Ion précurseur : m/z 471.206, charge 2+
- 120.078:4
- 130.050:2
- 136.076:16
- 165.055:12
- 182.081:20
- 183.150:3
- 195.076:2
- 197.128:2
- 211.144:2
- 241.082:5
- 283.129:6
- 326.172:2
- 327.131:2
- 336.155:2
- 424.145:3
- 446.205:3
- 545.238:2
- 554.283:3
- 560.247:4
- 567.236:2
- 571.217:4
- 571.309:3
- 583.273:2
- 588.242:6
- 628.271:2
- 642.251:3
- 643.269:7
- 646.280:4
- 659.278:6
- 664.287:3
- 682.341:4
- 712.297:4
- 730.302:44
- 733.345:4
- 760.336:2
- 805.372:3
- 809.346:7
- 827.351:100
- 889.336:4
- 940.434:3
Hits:
1. NPDGGFATY [99%]
Modified residues: none
Monoisotopic mass: 940.3927 Da
Share of listed intensity explained: 74%
Backbone bonds with an ion: 6 of 8
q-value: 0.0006
Protein: Lanosterol synthase (LSS, P48449)
Organism: Homo sapiens
Residues whose order the peaks leave open: G4-F6
Ions assigned: 182.08 [y1], 283.13 [y2], 730.30 [y7], 827.35 [y8], 327.13 [b3], 588.24 [b6], 659.28 [b7], 336.16 [y3-H2O], 712.30 [y7-H2O], 809.35 [y8-H2O], 195.08 [b2-NH3], 424.15 [b5-NH3], 571.22 [b6-NH3], 642.25 [b7-NH3], 560.25 [a6], 545.24 [int PDGGFA], 136.08 [imm Y]

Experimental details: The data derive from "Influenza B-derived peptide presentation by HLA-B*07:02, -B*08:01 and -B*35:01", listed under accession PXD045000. The sample material stems from Homo sapiens. Experimental condition: strain: C1R.B*35:01; material: B-lymphoblastoid cells; genotype: transfected with HLA-B*35:01; treatment: uninfected; extract: HLA class I peptides immunopurified with W6/32 antibody; fraction: pool 3. The peptides went into the measurement without being digested by a protease. Acquisition was done on Q Exactive.